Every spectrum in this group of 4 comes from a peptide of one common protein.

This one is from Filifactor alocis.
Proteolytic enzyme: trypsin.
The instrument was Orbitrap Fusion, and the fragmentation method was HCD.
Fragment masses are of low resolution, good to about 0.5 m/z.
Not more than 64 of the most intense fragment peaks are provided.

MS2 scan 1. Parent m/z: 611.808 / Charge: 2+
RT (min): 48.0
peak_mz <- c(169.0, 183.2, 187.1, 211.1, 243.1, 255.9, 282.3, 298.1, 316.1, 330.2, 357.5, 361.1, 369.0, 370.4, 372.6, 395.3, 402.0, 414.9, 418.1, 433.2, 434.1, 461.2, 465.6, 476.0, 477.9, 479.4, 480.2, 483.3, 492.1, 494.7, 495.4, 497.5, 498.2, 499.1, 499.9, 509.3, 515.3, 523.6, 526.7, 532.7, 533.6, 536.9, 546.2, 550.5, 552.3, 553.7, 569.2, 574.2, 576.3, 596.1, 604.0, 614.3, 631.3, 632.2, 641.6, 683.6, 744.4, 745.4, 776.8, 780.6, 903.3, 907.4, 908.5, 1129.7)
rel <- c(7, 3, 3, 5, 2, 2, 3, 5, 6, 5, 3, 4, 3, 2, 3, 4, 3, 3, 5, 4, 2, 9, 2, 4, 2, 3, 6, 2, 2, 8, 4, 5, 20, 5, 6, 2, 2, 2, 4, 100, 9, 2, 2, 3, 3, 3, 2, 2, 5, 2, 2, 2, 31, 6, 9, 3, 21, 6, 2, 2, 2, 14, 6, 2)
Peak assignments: 361.1: y3 | 418.1: y4 | 631.3: y6 | 744.4: y7 | 907.4: y8 | 187.1: b2 | 515.3: y5-NH3 | 169.0: b2-H2O | 298.1: b3-H2O | 461.2: b4-H2O | 574.2: b5-H2O | 632.2: y6 13C | 745.4: y7 13C | 908.5: y8 13C
Sequence: EGEYLVNGSVR
Confidence: firm
Next best: none found

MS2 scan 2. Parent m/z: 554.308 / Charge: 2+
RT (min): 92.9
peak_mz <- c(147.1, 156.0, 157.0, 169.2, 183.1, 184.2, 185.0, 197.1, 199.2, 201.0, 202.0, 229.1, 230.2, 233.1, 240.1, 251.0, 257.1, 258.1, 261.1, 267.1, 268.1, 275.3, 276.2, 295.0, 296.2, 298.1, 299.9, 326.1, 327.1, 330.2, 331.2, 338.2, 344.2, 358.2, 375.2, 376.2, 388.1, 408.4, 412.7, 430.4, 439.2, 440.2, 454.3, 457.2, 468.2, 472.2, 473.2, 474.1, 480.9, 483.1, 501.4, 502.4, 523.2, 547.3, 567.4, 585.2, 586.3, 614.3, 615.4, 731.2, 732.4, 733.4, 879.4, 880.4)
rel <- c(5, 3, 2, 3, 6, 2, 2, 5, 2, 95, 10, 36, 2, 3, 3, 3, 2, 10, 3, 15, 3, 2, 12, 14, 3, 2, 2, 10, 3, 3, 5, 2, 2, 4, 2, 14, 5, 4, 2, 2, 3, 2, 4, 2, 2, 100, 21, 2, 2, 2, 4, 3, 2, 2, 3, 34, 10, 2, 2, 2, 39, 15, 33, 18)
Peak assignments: 147.1: y1 | 276.2: y2 | 375.2: y3 | 472.2: y4 | 585.2: y5 | 732.4: y6 | 879.4: y7 | 229.1: b2 | 376.2: b3 | 523.2: b4 | 258.1: y2-H2O | 454.3: y4-H2O | 567.4: y5-H2O | 201.0: a2 | 473.2: y4 13C | 586.3: y5 13C | 880.4: y7 13C
Sequence: DLFFIPVEK
Confidence: firm
Next best: none found

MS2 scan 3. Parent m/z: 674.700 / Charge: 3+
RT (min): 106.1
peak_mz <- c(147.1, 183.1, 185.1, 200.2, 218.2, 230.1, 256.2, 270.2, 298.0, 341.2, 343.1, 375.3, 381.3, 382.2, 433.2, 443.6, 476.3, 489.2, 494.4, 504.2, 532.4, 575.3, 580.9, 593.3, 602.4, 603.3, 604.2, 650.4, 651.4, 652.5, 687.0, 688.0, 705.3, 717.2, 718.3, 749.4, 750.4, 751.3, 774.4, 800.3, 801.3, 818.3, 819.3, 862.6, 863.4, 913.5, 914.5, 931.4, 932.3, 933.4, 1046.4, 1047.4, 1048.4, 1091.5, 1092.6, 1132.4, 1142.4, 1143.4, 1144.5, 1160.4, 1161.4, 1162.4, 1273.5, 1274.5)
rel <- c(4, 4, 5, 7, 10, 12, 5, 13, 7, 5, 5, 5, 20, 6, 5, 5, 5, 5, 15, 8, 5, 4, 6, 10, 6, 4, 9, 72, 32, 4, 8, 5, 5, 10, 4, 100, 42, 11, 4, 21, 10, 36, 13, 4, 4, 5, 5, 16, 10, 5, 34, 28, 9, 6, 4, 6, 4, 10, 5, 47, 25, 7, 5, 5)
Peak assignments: 147.1: y1 | 218.2: y2 | 381.3: y3 | 494.4: y4 | 593.3: y5 | 650.4: y6 | 749.4: y7 | 375.3: y7++ | 862.6: y8 | 1091.5: y10 | 602.4: b5 | 717.2: b6 | 818.3: b7 | 931.4: b8 | 1046.4: b9 | 1160.4: b10 | 580.9: b10++ | 1273.5: b11 | 687.0: b12++ | 200.2: y2-H2O | 476.3: y4-H2O | 575.3: y5-H2O | 800.3: b7-H2O | 913.5: b8-H2O | 1143.4: b10-NH3 | 183.1: a2 | 382.2: y3 13C | 651.4: y6 13C | 718.3: b6 13C | 750.4: y7 13C | 801.3: b7-H2O 13C | 819.3: b7 13C | 932.3: b8 13C | 1047.4: b9 13C | 1092.6: y10 13C | 1144.5: b10-NH3 13C | 1161.4: b10 13C | 1274.5: b11 13C
Sequence: IPVYEDTIDNIVGVLYAK
Confidence: firm
Next best: none found

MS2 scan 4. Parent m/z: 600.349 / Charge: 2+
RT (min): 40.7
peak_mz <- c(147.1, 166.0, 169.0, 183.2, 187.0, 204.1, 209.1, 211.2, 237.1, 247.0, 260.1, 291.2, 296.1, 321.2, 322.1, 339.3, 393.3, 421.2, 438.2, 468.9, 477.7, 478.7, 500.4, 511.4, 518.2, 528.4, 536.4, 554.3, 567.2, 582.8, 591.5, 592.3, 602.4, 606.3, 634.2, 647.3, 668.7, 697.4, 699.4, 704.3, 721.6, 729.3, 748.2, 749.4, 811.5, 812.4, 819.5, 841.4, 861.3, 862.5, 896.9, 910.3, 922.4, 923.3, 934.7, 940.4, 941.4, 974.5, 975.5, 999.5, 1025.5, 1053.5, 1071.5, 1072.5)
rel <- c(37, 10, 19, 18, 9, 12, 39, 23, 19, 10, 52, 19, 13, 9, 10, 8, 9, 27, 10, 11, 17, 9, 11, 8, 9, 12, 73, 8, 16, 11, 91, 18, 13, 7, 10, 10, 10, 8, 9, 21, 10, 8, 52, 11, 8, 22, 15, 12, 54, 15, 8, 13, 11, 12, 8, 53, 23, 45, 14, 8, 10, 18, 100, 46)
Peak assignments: 147.1: y1 | 260.1: y2 | 518.2: y4 | 647.3: y5 | 748.2: y6 | 861.3: y7 | 974.5: y8 | 1071.5: y9 | 536.4: y9++ | 339.3: b3 | 811.5: b7 | 940.4: b8 | 1053.5: b9 | 209.1: b2-NH3 | 321.2: b3-H2O | 322.1: b3-NH3 | 922.4: b8-H2O | 923.3: b8-NH3 | 1025.5: a9 | 591.5: parent-H2O++ | 749.4: y6 13C | 862.5: y7 13C | 941.4: b8 13C | 975.5: y8 13C | 1072.5: y9 13C
Sequence: KPLITEEELK
Confidence: firm
Next best: none found

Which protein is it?
CBS domain protein (HMPREF0389_00579, D6GSM1).

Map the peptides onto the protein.
KPLITEEELK (158-167), IPVYEDTIDNIVGVLYAK (232-249), DLFFIPVEK (250-258), EGEYLVNGSVR (338-348).

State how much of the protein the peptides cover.
The peptides include 48 of the 410 residues of the protein (12%).